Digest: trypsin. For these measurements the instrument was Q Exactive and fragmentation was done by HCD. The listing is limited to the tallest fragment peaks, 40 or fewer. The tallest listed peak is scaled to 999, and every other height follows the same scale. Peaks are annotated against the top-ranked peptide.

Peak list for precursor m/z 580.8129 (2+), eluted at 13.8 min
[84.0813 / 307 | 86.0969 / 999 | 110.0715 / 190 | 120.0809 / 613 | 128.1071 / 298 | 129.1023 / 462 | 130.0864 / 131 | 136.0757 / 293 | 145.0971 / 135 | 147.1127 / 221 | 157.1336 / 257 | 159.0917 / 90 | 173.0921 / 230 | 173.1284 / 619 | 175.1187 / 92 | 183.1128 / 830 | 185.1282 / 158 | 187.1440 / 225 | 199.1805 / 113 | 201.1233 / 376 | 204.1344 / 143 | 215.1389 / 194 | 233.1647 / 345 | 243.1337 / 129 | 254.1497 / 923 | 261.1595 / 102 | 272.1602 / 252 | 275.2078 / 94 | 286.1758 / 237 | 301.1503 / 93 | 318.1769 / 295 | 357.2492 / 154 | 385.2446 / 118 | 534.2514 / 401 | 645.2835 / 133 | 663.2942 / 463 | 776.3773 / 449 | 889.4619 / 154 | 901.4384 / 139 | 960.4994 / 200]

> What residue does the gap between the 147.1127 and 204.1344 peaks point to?
The match is glycine (G): gap 57.0217, residue mass 57.0215.

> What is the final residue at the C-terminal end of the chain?
Lysine [K].

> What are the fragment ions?
84.0813 -> K-NH3 immonium | 86.0969 -> L/I immonium | 129.1023 -> y1-H2O | 130.0864 -> y1-NH3 | 145.0971 -> int(TA-CO) | 147.1127 -> y1 | 157.1336 -> int(AL-CO) | 173.0921 -> int(TA) | 173.1284 -> a2 | 183.1128 -> b2-H2O | 185.1282 -> int(AL) | 201.1233 -> b2 | 204.1344 -> y2 | 215.1389 -> int(IE-CO) | 243.1337 -> int(IE) | 254.1497 -> b3-H2O | 272.1602 -> b3 | 286.1758 -> int(TAL) | 301.1503 -> y3-NH3 | 318.1769 -> y3 | 357.2492 -> a4 | 385.2446 -> b4 | 534.2514 -> y5 | 645.2835 -> y6-H2O | 663.2942 -> y6 | 776.3773 -> y7 | 889.4619 -> y8 | 960.4994 -> y9

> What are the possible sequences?
1) VTALIESENGK	99%

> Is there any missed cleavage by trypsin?
The peptide contains none.

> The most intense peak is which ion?
m/z 86.0969 represents L/I immonium, namely the immonium ion of leucine or isoleucine.

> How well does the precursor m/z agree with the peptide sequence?
Expected m/z 580.8115; deviation +2.4 ppm.